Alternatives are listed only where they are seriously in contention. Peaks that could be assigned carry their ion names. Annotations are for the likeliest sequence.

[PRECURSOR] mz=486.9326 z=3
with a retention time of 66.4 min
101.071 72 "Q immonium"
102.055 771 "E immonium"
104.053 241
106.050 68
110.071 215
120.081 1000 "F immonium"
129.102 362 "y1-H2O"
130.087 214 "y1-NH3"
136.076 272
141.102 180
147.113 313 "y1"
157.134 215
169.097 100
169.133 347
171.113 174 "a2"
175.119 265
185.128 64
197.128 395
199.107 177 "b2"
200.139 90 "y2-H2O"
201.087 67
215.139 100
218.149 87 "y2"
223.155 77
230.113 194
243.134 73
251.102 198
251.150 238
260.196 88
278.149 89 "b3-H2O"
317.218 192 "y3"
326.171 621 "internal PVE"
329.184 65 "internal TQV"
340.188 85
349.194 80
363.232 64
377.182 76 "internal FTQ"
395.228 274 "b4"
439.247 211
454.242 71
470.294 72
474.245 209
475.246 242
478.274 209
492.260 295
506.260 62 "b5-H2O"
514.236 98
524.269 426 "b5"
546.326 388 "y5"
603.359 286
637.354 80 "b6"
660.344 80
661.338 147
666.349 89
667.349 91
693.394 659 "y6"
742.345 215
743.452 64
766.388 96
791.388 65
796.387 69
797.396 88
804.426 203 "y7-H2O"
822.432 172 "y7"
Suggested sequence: PTPVELEFTQVAK
Est. probability: 0.99
Competing matches: none found
Cleavages seen: 9 of 12
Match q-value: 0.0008
Protein: Transcription termination/antitermination protein NusG (nusG, A1B010)
Protein positions: 165-177

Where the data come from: The sample was sourced from Paracoccus denitrificans SD1. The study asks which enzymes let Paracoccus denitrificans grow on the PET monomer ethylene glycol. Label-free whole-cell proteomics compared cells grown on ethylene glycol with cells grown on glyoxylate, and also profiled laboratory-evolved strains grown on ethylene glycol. Sample details: material: cells. Cleavage enzyme: trypsin. These are HCD spectra acquired on Orbitrap Exploris 480.